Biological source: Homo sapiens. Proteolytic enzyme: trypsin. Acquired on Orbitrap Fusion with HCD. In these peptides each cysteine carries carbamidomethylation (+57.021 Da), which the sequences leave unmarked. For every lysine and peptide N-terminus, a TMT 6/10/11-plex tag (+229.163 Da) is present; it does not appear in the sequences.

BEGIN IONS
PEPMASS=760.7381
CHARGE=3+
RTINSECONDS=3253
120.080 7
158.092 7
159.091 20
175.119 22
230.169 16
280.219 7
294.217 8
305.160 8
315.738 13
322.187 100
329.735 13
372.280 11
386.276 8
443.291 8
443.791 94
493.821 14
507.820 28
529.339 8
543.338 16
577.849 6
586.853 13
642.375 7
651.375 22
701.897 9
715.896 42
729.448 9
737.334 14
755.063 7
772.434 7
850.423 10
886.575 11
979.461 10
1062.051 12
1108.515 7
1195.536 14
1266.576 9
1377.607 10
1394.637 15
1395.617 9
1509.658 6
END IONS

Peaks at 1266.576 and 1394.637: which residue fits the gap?
The separation is 128.061, consistent with glutamine (Q) at residue mass 128.059.

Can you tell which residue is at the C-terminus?
It is arginine (R).

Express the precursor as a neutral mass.
Mass (neutral) 2279.192 Da, computed as (m/z − 1.00728) × 3.

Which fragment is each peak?
322.187 is y2 | 443.791 is b4++ | 715.896 is b9++ | 507.820 is b5++ | 651.375 is b8++ | 175.119 is y1 | 159.091 is imm. W | 230.169 is whole tag | 543.338 is b6++ | 1394.637 is y11 | 1195.536 is y9 | 737.334 is y5 | 329.735 is b2++ | 586.853 is b7++ | 886.575 is b4 | 850.423 is y6 | 979.461 is y7 | 1377.607 is y11-NH3 | 1266.576 is y10 | 305.160 is y2-NH3 | 294.217 is b1++ | 386.276 is b3++ | 642.375 is b8-H2O++ | 158.092 is y1-NH3 | 755.063 is parent-NH3+++ | 120.080 is imm. F | 772.434 is b10++ | 1509.658 is y12 | 577.849 is b7-H2O++

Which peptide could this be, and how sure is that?
1) KALDQASEEIWNDFR, firm

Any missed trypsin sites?
Count: 1. Location: after K1.

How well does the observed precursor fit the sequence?
The deviation from the calculated m/z of 760.7390 is -1.2 ppm.